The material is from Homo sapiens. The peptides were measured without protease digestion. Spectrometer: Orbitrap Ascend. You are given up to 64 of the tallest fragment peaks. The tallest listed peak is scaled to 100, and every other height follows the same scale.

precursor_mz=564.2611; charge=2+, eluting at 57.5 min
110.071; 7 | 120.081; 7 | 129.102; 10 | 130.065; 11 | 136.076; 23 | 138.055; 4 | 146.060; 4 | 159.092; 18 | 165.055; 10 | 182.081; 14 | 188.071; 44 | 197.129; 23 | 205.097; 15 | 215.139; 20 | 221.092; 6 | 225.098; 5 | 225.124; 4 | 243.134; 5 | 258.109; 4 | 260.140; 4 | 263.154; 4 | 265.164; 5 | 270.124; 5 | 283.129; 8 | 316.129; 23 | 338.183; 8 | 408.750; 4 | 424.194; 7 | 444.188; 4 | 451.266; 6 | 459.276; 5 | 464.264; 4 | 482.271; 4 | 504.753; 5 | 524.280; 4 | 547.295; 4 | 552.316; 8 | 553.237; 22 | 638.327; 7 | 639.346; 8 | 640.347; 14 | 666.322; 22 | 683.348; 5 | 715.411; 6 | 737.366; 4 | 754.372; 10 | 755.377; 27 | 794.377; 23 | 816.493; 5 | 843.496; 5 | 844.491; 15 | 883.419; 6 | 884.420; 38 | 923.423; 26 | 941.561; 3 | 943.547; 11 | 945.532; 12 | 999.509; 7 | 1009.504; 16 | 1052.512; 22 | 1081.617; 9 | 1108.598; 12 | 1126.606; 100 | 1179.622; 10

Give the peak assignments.
205.10 [y1]; 225.10 [b2]; 424.19 [b4]; 553.24 [b5]; 666.32 [b6]; 794.38 [b7]; 923.42 [b8]; 316.13 [y2-H2O]; 444.19 [y3-H2O]; 638.33 [a6]; 110.07 [imm(H)]; 159.09 [imm(W)]

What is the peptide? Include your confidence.
* HSAQELQEW (0.99)
Looks chimeric with: ELEDSTLRY, charge 2, m/z 563.28; its peaks: 182.08 [y1]; 243.13 [b2]; 338.18 [y2]; 451.27 [y3]; 552.32 [y4]; 639.35 [y5]; 754.37 [y6]; 883.42 [y7]